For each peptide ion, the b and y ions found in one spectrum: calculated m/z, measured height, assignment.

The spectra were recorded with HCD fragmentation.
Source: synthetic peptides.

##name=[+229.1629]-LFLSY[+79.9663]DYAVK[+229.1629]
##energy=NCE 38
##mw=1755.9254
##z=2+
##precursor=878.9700
ProductMz	rel_int	ion
343.25	96	b1
376.28	100	y1
475.34	34	y2
490.32	56	b2
546.38	20	y3
603.41	24	b3
690.44	10	b4
709.44	26	y4
824.47	6	y5
933.47	2	b5
1048.50	18	b6
1067.50	2	y6
1154.53	8	y7
1211.56	7	b7
1267.62	6	y8
1282.60	8	b8
1381.66	4	b9
1414.69	4	y9

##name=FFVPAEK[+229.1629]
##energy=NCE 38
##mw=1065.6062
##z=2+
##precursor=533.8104
ProductMz	rel_int	ion
295.14	54	b2
337.21	48	y4++
376.28	25	y1
386.74	1	y5++
505.32	38	y2
576.36	43	y3
673.41	100	y4
772.48	5	y5

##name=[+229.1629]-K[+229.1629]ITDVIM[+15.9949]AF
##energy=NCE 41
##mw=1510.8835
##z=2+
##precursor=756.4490
ProductMz	rel_int	ion
166.09	4	y1
237.12	2	y2
458.80	100	b4++
508.33	25	b5++
564.87	13	b6++
587.43	6	b1
638.39	2	b7++
700.51	2	b2
801.56	1	b3
916.59	22	b4
1015.66	6	b5
1128.74	2	b6

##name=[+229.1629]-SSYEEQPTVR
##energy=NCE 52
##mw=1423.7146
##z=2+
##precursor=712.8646
ProductMz	rel_int	ion
175.12	100	y1
274.19	17	y2
317.20	43	b1
375.24	5	y3
404.23	76	b2
472.29	24	y4
567.30	71	b3
600.35	10	y5
696.34	93	b4
729.39	7	y6
825.38	31	b5
858.43	3	y7
953.44	7	b6
1021.49	2	y8

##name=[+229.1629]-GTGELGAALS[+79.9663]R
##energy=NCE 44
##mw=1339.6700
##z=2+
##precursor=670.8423
ProductMz	rel_int	ion
175.12	68	y1
287.19	25	b1
388.24	20	b2
445.26	22	b3
574.30	100	b4
687.39	28	b5
744.41	77	b6
815.45	46	b7
886.48	14	b8

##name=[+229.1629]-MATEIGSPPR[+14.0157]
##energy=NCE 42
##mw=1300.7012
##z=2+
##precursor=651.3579
ProductMz	rel_int	ion
189.13	58	y1
286.19	11	y2
361.21	82	b1
383.24	44	y3
432.25	46	b2
470.27	8	y4
527.29	15	y5
533.30	33	b3
640.38	21	y6
662.34	100	b4
769.42	6	y7
775.42	17	b5
832.44	28	b6
870.47	10	y8
919.48	15	b7
941.51	10	y9
1113.58	2	b9

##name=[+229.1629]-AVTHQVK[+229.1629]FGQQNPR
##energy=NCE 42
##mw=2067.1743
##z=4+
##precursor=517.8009
ProductMz	rel_int	ion
175.12	16	y1
272.17	17	y2
301.21	39	b1
319.69	20	b4++
383.72	38	b5++
386.21	6	y3
400.28	66	b2
408.26	9	b7+++
433.26	4	b6++
457.28	19	b8+++
476.29	3	b9+++
501.32	100	b3
514.27	12	y4
518.98	3	b10+++
602.34	45	y8++
638.38	27	b4
642.33	7	y5
651.88	40	y9++
699.35	23	y6
715.91	29	y10++
766.44	2	b5
777.96	2	b10++
784.44	2	y11++
846.42	18	y7
865.51	2	b6

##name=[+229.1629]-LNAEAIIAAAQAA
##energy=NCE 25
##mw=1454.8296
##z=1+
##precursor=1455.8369
ProductMz	rel_int	ion
343.25	3	b1
457.30	5	b2
528.33	6	b3
615.35	2	y7
657.38	20	b4
728.41	29	b5
841.50	83	b6
954.58	100	b7
1025.62	89	b8
1096.66	90	b9
1167.69	78	b10
1295.75	71	b11
1366.79	63	b12

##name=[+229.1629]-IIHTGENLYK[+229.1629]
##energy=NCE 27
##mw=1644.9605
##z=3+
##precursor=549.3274
ProductMz	rel_int	ion
270.17	1	y2++
297.20	15	b3++
343.25	3	b1
347.73	17	b4++
376.24	6	b5++
376.28	36	y1
440.76	45	b6++
456.34	14	b2
497.78	92	b7++
527.29	7	y7++
539.34	100	y2
554.32	71	b8++
593.40	25	b3
595.82	2	y8++
635.85	8	b9++
652.42	20	y3
694.44	3	b4
766.47	19	y4
880.51	3	b6
895.51	4	y5
952.53	8	y6
994.55	2	b7
1053.58	2	y7